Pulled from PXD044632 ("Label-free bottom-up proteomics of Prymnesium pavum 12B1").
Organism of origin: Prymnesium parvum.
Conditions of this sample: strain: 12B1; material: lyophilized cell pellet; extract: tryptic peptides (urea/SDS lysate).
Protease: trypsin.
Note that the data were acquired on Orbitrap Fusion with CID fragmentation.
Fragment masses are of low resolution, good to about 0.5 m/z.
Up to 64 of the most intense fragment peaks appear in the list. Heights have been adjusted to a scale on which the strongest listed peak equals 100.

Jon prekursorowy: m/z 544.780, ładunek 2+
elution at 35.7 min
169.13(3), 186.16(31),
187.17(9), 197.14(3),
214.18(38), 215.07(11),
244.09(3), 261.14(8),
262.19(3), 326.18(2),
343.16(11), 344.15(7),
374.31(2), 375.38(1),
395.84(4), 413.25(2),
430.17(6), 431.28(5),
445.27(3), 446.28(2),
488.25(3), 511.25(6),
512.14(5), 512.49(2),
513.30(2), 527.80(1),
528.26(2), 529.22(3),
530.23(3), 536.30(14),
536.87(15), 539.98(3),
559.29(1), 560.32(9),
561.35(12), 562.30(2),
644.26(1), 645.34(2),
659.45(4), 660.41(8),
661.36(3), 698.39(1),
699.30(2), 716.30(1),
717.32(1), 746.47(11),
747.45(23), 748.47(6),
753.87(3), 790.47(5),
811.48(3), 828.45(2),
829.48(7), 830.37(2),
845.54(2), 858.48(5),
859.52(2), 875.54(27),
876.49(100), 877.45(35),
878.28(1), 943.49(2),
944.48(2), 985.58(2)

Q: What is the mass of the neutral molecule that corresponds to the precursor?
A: From (m/z − 1.00728) × 2 we get 1087.545 Da.

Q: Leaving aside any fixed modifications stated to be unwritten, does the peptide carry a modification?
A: Nope.

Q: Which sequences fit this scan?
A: {"NVESVDAINK": "99%"}

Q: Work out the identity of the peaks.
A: 261.14 -> y2; 374.31 -> y3; 445.27 -> y4; 560.32 -> y5; 659.45 -> y6; 746.47 -> y7; 875.54 -> y8; 214.18 -> b2; 343.16 -> b3; 430.17 -> b4; 529.22 -> b5; 644.26 -> b6; 828.45 -> b8; 244.09 -> y2-17; 858.48 -> y8-17; 197.14 -> b2-17; 326.18 -> b3-17; 511.25 -> b5-18; 811.48 -> b8-17; 186.16 -> a2; 859.52 -> y8-17 13C

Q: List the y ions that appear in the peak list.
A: y2, y3, y4, y5, y6, y7 and y8.

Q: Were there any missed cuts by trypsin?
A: Zero missed sites.

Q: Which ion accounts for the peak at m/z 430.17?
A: m/z 430.17, ion b4, the first 4 residues (NVES), charge 1+.

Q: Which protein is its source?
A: Uncharacterized protein (AB1Y20_001293, A0AB34KC49), residues 120 to 129.